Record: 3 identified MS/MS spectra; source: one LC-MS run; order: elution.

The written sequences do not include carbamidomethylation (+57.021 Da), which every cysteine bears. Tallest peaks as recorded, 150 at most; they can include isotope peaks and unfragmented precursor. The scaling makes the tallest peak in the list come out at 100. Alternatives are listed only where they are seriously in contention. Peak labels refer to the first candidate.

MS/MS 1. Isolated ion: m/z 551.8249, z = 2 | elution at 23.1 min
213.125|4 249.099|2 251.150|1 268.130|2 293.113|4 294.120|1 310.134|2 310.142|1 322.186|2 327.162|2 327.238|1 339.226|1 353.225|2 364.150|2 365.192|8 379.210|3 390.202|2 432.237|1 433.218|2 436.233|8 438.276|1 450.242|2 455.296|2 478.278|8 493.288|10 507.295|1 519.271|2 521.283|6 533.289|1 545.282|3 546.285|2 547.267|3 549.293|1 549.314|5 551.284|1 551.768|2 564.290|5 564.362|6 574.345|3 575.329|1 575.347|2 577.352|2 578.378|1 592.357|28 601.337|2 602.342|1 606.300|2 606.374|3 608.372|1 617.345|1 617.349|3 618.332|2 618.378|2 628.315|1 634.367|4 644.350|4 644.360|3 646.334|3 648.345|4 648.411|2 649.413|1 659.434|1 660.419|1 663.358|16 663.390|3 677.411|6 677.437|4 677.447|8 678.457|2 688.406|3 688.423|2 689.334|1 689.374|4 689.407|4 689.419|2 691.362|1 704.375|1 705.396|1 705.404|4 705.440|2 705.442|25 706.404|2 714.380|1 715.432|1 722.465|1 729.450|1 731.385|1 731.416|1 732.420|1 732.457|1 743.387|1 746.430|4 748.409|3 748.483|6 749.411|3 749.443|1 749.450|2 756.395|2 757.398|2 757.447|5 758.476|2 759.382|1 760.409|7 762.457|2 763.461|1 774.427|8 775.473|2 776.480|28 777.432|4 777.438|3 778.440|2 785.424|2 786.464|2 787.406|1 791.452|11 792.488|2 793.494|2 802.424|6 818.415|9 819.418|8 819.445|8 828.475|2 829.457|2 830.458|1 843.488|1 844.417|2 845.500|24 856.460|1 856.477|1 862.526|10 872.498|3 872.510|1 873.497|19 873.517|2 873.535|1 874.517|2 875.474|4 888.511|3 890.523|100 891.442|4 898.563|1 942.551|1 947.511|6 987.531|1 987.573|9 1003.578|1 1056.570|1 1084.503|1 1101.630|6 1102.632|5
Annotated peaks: 890.523 (b8); 776.480 (b7); 592.357 (b5); 873.497 (b8-NH3); 493.288 (int KVQH); 862.526 (a8); 987.573 (b9); 677.447 (a6); 478.278 (int VQHI); 436.233 (int HIAN); 365.192 (int VQH); 564.362 (a5); 748.483 (a7); 1102.632 (prec); 648.345 (y6); 875.474 (y8); 213.125 (y2); 688.406 (b6-NH3); 574.345 (b5-H2O); 379.210 (int QHI); 872.498 (b8-H2O); 455.296 (b4); 575.347 (b5-H2O+i); 327.162 (y3); 758.476 (b7-H2O); 322.186 (int HIA); 705.440 (b6); 353.225 (b6²⁺); 575.329 (b5-NH3); 1003.578 (y9); 327.238 (b3); 310.142 (y3-NH3); 438.276 (b4-NH3); 759.382 (y7-NH3)
Assignment: VKVQHIANPP, near certain, 99%
Monoisotopic mass: 1101.6295 Da

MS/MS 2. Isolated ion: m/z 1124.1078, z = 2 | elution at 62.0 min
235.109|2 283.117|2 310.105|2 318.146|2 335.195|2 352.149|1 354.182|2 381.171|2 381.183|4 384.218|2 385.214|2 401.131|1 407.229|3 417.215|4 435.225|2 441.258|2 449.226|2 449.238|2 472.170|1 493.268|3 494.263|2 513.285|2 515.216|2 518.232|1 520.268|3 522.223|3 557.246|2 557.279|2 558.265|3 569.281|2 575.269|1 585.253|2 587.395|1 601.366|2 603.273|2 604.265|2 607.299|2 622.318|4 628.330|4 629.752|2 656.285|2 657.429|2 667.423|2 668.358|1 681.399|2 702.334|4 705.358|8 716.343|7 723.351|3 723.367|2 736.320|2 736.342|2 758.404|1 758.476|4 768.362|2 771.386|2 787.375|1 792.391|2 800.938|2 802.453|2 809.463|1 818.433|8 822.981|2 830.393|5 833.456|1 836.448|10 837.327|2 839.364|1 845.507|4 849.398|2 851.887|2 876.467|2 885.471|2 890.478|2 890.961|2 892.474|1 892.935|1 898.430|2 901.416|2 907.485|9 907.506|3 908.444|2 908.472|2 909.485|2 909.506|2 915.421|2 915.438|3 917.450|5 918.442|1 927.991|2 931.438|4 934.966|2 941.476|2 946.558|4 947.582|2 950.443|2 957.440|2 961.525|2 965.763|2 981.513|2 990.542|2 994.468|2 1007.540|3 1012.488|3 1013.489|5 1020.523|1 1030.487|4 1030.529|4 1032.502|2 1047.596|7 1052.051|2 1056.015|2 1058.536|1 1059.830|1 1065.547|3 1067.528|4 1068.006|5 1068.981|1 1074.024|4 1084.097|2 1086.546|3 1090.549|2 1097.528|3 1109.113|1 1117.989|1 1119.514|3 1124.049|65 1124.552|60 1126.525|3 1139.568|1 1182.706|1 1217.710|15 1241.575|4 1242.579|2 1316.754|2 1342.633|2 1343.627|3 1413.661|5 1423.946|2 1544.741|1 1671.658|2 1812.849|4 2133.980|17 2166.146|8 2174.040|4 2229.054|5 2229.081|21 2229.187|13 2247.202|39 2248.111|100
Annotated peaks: 2247.202 (prec); 1217.710 (y13); 1047.596 (y11); 716.343 (b7); 830.393 (b8); 1013.489 (b10-NH3); 931.438 (b9); 1030.487 (b10); 758.476 (y8); 845.507 (y9); 946.558 (y10); 1012.488 (b10-H2O); 585.253 (b6-H2O); 657.429 (y7); 1316.754 (y14); 603.273 (b6); 822.981 (y17²⁺); 575.269 (a6); 472.170 (b5-H2O)
Assignment: SDASQ[Deamidated]LLNTVGLTTSTAVLGAVK, very likely, 85%
Monoisotopic mass: 2246.2006 Da

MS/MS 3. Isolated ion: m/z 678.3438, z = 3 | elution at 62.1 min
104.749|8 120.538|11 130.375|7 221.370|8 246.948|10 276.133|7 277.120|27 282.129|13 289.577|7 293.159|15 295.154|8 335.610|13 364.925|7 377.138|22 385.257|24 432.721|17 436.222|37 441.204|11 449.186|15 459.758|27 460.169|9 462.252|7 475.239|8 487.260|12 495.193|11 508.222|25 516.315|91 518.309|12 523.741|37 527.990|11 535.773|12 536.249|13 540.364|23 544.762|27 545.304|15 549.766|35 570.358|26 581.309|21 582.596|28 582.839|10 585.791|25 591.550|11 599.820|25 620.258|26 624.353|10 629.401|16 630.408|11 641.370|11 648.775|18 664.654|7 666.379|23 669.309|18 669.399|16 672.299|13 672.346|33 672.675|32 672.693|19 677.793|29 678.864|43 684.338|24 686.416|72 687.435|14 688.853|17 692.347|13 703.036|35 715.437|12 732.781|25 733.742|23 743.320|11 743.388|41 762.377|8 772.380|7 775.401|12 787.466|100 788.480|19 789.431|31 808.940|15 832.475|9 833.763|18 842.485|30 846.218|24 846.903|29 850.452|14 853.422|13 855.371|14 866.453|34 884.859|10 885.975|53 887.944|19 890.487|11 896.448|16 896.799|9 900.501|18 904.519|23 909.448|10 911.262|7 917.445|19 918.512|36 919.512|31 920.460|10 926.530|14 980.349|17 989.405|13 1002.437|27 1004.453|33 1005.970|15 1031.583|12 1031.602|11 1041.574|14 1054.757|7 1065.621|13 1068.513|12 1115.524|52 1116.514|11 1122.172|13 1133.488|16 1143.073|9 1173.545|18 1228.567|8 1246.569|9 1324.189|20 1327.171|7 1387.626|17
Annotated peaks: 787.466 (y8); 516.315 (y5); 686.416 (y7); 885.975 (y16²⁺); 1115.524 (b9); 918.512 (y9); 672.346 (prec-H2O³⁺); 672.675 (prec-H2O³⁺+i); 919.512 (y9+i); 459.758 (y9²⁺); 1002.437 (b8); 900.501 (y9-H2O); 1387.626 (b12-NH3); 629.401 (y6); 669.399 (y7-NH3); 855.371 (b7); 1031.583 (y10); 630.408 (y6+i); 1246.569 (b10); 1228.567 (b10-H2O)
Assignment: FN[Deamidated]MGKEFFLMTGLGLQAK, very likely, 90%
Monoisotopic mass: 2032.0162 Da

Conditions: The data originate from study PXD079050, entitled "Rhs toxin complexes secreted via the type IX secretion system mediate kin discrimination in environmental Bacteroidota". Species of origin: Chryseobacterium nematophagum. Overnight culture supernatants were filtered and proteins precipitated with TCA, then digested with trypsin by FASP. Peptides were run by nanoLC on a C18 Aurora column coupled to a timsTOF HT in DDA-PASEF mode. Sample details: material: culture supernatant (secreted proteins); genotype: wild type; time: overnight culture; extract: TCA precipitation. The digestion used trypsin. For these measurements the instrument was timsTOF HT.